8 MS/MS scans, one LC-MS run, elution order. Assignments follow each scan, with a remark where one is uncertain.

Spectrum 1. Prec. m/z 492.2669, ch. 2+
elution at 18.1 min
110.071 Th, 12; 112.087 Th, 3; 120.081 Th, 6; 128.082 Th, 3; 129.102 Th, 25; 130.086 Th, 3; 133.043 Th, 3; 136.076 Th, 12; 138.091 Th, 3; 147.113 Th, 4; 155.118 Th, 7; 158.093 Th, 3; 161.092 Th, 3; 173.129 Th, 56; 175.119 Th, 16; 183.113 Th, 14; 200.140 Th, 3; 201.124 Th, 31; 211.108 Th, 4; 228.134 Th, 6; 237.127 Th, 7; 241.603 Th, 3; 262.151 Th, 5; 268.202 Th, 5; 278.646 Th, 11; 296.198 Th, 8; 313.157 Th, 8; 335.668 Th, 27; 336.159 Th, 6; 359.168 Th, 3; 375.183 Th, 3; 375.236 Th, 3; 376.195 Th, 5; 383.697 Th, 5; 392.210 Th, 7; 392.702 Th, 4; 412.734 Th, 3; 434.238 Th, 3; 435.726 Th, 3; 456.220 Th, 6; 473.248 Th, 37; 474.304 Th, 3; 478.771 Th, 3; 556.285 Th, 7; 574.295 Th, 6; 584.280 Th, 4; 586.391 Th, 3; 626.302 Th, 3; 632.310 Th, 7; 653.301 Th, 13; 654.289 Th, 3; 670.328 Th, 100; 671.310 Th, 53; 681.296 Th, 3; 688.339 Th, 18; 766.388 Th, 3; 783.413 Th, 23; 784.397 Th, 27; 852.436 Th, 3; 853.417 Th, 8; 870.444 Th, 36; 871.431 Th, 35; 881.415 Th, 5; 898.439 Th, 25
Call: unassigned

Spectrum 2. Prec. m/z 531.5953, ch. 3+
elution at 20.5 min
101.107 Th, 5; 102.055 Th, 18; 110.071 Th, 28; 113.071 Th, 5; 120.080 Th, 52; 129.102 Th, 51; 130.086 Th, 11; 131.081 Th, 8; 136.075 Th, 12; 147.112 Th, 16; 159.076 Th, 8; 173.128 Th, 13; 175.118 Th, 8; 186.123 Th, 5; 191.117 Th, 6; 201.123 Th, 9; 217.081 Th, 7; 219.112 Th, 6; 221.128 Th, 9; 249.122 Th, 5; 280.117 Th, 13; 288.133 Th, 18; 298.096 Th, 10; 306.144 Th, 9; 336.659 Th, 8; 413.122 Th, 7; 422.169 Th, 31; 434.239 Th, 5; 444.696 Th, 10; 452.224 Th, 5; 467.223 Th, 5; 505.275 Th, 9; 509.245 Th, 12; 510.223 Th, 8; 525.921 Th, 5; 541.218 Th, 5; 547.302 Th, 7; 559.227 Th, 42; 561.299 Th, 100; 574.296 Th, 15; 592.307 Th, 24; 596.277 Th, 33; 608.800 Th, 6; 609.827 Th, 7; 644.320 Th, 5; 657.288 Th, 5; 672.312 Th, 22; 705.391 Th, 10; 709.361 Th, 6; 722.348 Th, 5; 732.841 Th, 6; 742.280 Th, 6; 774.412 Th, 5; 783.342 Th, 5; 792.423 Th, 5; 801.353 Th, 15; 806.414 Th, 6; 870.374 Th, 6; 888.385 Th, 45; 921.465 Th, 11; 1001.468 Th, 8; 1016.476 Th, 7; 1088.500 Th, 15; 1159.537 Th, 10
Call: KGTFASLSELHC[+57.0215]DK [secure]
Chemical formula: C68H109N19O23S | Bonds covered: 11 of 13 | Peptide ends: one end was not made by the enzyme
What each peak is: {"147.112": "y1", "422.169": "y3", "559.227": "y4", "280.117": "y4++", "672.312": "y5", "336.659": "y5++", "801.353": "y6", "888.385": "y7", "444.696": "y7++", "1001.468": "y8", "1088.500": "y9", "1159.537": "y10", "732.841": "y13++", "186.123": "b2", "434.239": "b4", "505.275": "b5", "592.307": "b6", "705.391": "b7", "792.423": "b8", "921.465": "b9", "129.102": "y1-H2O", "130.086": "y1-NH3", "541.218": "y4-H2O", "783.342": "y6-H2O", "870.374": "y7-H2O", "574.296": "b6-H2O", "774.412": "b8-H2O", "101.107": "a1", "525.921": "prec-NH3+++", "131.081": "int(GT-CO)", "159.076": "int(GT)", "173.128": "int(SL-CO)", "191.117": "int(FA-CO)", "201.123": "int(SL)", "217.081": "int(SE)", "219.112": "int(FA)", "221.128": "int(TF-CO)", "249.122": "int(TF)", "288.133": "int(GTF-H2O)", "298.096": "int(HC[+57.0215])", "306.144": "int(GTF)", "413.122": "int(HC[+57.0215]D)", "467.223": "int(SELH)", "102.055": "Imm-E", "110.071": "Imm-H", "120.080": "Imm-F"}

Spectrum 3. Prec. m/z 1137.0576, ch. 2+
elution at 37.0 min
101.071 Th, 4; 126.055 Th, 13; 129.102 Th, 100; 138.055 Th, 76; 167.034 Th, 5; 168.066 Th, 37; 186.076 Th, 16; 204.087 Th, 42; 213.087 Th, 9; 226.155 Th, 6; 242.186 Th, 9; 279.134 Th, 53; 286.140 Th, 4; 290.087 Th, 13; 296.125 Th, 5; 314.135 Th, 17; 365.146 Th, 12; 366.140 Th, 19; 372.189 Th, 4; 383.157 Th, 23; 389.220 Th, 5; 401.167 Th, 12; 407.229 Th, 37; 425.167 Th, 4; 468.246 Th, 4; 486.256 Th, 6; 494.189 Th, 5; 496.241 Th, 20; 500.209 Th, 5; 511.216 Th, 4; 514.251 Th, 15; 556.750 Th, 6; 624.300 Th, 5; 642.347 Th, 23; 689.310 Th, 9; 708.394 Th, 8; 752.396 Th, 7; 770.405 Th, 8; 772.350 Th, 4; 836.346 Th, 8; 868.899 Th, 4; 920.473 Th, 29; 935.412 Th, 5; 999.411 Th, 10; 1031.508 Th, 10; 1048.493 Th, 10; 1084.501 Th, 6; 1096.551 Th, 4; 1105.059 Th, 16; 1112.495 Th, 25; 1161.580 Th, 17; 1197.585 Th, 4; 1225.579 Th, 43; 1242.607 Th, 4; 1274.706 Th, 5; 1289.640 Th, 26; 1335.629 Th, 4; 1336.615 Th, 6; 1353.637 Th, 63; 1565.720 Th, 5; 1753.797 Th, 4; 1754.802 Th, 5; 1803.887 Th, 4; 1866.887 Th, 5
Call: KGGETSEM[+15.9949]YLIQPDTSIKPY [secure]
Chemical formula: C100H157N23O35S | Bonds covered: 11 of 19 | Peptide ends: one end was not made by the enzyme
What each peak is: {"279.134": "y2", "407.229": "y3", "708.394": "y6", "920.473": "y8", "1274.706": "y11", "372.189": "b4", "689.310": "b7", "836.346": "b8", "999.411": "b9", "1112.495": "b10", "556.750": "b10++", "1225.579": "b11", "1353.637": "b12", "1565.720": "b14", "1753.797": "b16", "1866.887": "b17", "389.220": "y3-H2O", "1031.508": "y9-NH3", "772.350": "b8-CH4SO", "935.412": "b9-CH4SO", "1048.493": "b10-CH4SO", "1161.580": "b11-CH4SO", "1289.640": "b12-CH4SO", "1335.629": "b12-H2O", "1336.615": "b12-NH3", "1084.501": "a10", "1197.585": "a11", "1105.059": "prec-CH4SO++", "296.125": "int(PDT-H2O)", "314.135": "int(PDT)", "401.167": "int(PDTS)", "514.251": "int(PDTSI)", "642.347": "int(PDTSIK)", "101.071": "Imm-Q", "1754.802": "b16 isotope"}

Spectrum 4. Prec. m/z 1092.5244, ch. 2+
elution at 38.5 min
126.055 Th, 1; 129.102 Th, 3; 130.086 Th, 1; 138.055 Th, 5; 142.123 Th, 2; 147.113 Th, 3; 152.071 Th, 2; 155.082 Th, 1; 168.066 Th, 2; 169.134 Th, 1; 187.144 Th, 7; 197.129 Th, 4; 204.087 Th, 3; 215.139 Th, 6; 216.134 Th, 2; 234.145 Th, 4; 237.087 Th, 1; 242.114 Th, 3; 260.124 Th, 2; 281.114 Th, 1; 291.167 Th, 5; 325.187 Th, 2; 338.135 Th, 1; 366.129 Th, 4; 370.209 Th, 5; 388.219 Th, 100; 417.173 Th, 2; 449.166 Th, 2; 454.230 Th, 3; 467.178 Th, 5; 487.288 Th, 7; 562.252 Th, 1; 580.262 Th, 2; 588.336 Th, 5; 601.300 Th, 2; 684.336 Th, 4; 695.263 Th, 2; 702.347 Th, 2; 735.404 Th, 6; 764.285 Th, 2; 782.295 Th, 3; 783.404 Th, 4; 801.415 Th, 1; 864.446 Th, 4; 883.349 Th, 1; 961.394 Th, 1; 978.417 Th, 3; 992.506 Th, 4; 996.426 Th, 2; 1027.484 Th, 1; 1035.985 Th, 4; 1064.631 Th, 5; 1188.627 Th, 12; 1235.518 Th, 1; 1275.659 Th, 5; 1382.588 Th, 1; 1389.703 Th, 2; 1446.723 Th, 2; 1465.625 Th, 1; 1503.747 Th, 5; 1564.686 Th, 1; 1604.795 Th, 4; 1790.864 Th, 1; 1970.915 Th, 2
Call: unassigned

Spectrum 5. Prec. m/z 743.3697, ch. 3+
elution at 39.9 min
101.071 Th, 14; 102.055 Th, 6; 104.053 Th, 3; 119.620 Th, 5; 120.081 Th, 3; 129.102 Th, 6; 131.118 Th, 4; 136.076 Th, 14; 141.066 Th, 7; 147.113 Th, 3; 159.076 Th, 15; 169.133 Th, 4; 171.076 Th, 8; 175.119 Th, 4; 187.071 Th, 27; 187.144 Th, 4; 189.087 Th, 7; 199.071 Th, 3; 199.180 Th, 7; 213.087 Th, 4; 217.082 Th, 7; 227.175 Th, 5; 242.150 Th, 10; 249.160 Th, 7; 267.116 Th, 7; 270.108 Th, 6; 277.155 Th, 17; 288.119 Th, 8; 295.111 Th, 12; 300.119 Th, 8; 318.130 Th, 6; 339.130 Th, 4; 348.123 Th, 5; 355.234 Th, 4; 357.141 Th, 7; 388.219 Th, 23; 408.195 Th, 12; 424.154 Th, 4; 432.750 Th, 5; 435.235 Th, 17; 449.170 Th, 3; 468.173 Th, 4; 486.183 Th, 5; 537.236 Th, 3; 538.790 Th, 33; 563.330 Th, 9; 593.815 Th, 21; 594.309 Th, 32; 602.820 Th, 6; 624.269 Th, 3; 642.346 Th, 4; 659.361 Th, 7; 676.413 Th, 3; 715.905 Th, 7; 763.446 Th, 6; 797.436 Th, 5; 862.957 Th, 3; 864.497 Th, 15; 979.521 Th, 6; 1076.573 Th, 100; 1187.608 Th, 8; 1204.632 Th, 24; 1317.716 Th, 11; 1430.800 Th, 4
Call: GETSEMYLIQPDTSIKPYR [secure]
Chemical formula: C98H154N24O33S | Bonds covered: 15 of 18 | Peptide ends: one end was not made by the enzyme
What each peak is: {"175.119": "y1", "435.235": "y3", "563.330": "y4", "676.413": "y5", "763.446": "y6", "864.497": "y7", "432.750": "y7++", "979.521": "y8", "1076.573": "y9", "538.790": "y9++", "1204.632": "y10", "602.820": "y10++", "1317.716": "y11", "659.361": "y11++", "1430.800": "y12", "715.905": "y12++", "797.436": "y13++", "862.957": "y14++", "187.071": "b2", "288.119": "b3", "1187.608": "y10-NH3", "593.815": "y10-H2O++", "594.309": "y10-NH3++", "270.108": "b3-H2O", "357.141": "b4-H2O", "486.183": "b5-H2O", "159.076": "a2", "171.076": "int(TS-H2O)", "189.087": "int(TS)", "199.071": "int(SE-H2O)", "199.180": "int(LI-CO)", "213.087": "int(PD)", "217.082": "int(SE)", "227.175": "int(LI)", "242.150": "int(IQ)", "249.160": "int(YL-CO)", "267.116": "int(MY-CO)", "277.155": "int(YL)", "295.111": "int(MY)", "300.119": "int(ETS-H2O)", "318.130": "int(ETS)", "348.123": "int(SEM)", "355.234": "int(LIQ)", "408.195": "int(MYL)", "424.154": "int(EMY)", "449.170": "int(TSEM)", "537.236": "int(EMYL)", "642.346": "int(PDTSIK)", "101.071": "Imm-Q", "102.055": "Imm-E", "104.053": "Imm-M", "136.076": "Imm-Y"}

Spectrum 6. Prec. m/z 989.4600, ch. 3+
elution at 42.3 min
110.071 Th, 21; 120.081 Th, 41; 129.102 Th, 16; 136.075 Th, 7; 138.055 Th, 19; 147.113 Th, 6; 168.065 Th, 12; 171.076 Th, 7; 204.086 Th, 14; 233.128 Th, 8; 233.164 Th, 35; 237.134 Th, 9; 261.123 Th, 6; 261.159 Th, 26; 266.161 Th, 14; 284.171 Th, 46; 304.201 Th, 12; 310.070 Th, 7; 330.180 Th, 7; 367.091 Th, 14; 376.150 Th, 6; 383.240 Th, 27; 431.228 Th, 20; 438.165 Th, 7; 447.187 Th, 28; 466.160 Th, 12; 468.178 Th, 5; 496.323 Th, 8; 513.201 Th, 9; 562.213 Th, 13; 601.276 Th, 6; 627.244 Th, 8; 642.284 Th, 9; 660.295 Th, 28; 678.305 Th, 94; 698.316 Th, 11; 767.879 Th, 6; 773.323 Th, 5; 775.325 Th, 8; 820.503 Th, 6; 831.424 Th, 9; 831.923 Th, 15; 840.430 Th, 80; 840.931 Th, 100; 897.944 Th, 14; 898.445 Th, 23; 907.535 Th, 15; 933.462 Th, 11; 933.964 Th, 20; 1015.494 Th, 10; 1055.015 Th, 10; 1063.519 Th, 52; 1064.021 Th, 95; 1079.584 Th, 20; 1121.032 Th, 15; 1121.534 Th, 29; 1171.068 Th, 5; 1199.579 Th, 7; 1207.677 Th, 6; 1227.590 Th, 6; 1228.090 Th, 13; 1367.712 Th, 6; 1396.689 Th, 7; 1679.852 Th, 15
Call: FLC[+47.9847]TGGVDPYADPNTC[+57.0215]KGDSGGPLIVHK [probable]
Chemical formula: C127H196N34O44S2 | Bonds covered: 17 of 27
What each peak is: {"147.113": "y1", "284.171": "y2", "383.240": "y3", "496.323": "y4", "820.503": "y8", "907.535": "y9", "1079.584": "y11", "1207.677": "y12", "1367.712": "y13", "1679.852": "y16", "840.430": "y16++", "897.944": "y17++", "933.462": "y18++", "1063.519": "y20++", "1121.032": "y21++", "1227.590": "y24++", "261.159": "b2", "513.201": "b4", "627.244": "b6", "129.102": "y1-H2O", "266.161": "y2-H2O", "831.424": "y16-H2O++", "831.923": "y16-NH3++", "1055.015": "y20-NH3++", "233.164": "a2", "233.128": "int(PY-CO)", "237.134": "int(VH)", "261.123": "int(PY)", "310.070": "int(C[+47.9847]TG)", "367.091": "int(C[+47.9847]TGG)", "376.150": "int(DPY)", "447.187": "int(DPYA)", "601.276": "int(PNTC[+57.0215]K)", "110.071": "Imm-H", "120.081": "Imm-F", "136.075": "Imm-Y", "840.931": "y16++ isotope", "898.445": "y17++ isotope", "933.964": "y18++ isotope", "1064.021": "y20++ isotope", "1121.534": "y21++ isotope", "1228.090": "y24++ isotope"}

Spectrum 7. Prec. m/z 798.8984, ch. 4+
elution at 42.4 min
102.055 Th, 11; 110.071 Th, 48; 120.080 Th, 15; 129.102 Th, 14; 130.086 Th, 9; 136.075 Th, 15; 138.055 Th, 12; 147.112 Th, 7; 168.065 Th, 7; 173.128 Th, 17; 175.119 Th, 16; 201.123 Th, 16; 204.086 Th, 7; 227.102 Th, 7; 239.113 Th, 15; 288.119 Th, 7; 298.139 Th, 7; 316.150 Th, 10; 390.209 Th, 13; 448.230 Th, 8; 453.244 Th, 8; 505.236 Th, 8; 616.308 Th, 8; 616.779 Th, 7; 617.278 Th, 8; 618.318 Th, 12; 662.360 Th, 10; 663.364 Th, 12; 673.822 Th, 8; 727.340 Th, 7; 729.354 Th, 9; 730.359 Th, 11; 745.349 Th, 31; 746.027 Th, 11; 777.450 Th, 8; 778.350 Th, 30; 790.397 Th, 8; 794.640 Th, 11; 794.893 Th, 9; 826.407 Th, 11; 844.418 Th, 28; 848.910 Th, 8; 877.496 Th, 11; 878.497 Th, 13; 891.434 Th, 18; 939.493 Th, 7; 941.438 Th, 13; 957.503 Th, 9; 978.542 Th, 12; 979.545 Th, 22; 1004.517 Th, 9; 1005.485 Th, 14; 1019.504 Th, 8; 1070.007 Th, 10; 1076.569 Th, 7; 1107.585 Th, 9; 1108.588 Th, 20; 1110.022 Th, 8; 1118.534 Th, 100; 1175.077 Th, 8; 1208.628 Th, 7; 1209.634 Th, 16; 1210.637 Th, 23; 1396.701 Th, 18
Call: not identified

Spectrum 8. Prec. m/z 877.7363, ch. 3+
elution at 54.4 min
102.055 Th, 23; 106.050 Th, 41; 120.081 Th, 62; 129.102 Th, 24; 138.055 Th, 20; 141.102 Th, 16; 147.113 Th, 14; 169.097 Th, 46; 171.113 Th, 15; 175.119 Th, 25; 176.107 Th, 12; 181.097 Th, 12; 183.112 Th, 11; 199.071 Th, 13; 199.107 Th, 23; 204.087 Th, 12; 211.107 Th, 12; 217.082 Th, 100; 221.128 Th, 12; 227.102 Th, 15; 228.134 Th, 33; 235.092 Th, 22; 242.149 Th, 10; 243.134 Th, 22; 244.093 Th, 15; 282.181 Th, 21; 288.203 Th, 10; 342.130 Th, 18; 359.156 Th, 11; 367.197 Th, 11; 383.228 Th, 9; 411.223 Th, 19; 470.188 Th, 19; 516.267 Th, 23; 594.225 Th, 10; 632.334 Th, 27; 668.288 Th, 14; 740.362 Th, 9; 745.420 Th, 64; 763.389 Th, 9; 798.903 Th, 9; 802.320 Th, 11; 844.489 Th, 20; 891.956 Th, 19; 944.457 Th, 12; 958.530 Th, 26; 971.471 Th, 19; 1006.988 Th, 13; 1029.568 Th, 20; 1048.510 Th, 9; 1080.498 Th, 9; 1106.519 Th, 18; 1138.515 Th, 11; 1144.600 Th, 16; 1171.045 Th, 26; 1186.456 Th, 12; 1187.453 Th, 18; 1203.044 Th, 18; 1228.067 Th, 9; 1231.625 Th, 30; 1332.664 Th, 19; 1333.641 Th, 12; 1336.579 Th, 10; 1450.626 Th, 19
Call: none found

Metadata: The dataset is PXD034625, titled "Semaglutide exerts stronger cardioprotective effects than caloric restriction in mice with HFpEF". The sample analysed here came from Mus musculus. Proteins from plasma digested with trypsin, peptides fractionated offline (Dionex Ultimate 3000), separated by Easy-nLC 1200 and measured on Orbitrap Exploris 480 or Q Exactive HF; DDA library runs, DIA for samples. The sample: material: blood plasma. Peptides were generated by digestion with trypsin. For these spectra the fragmentation method was HCD.